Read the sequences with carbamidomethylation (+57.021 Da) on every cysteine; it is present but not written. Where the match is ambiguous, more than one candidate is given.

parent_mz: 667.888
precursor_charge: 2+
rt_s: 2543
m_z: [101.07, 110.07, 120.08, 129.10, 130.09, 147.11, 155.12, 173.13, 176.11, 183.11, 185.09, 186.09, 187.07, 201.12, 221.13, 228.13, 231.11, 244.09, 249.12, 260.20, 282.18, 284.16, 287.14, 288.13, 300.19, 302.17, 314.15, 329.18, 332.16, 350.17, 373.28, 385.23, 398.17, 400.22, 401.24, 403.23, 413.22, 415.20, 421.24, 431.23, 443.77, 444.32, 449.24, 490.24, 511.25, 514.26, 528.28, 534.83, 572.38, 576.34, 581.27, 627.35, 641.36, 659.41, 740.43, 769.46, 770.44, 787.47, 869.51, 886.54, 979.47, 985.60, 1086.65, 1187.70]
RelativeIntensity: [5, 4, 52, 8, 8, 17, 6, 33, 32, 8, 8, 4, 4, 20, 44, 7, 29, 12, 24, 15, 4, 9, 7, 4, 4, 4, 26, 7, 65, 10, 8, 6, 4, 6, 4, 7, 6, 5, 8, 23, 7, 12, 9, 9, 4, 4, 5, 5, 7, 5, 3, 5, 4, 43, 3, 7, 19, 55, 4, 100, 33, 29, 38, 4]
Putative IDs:
1) FTTVVQSQALLK (prob. 99%)
Modified residues: none
Formula: C61H103N15O18
Calculated monoisotopic mass: 1333.7606 Da
Backbone bonds with an ion: 11 of 11
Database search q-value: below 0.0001
Protein's organism: Photorhabdus laumondii
Residues the ladder does not order: none
Annotation: immonium Q = 101.07; immonium F = 120.08; y1-H2O = 129.10; y1-NH3 = 130.09; y1 = 147.11; internal TV-CO = 173.13; internal TV-H2O = 183.11; internal TV = 201.12; a2 = 221.13; internal VQ = 228.13; b2-H2O = 231.11; b2 = 249.12; y2 = 260.20; internal TVV-H2O = 282.18; internal TTV-H2O = 284.16; internal SQA = 287.14; internal TVV = 300.19; internal TTV = 302.17; b3-H2O = 332.16; b3 = 350.17; y3 = 373.28; internal SQAL = 400.22; internal TTVV = 401.24; internal QSQA = 415.20; a4 = 421.24; b4-H2O = 431.23; y8(2+) = 443.77; y4 = 444.32; b4 = 449.24; y10-H2O(2+) = 534.83; y5 = 572.38; y6 = 659.41; y7-H2O = 769.46; y7-NH3 = 770.44; y7 = 787.47; y8-NH3 = 869.51; y8 = 886.54; y9 = 985.60; y10 = 1086.65; y11 = 1187.70

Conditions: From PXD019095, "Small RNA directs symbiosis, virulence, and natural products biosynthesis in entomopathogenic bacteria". The sample is from Photorhabdus laumondii. Proteins were cut into peptides with trypsin. Mass spectrometer: Q Exactive.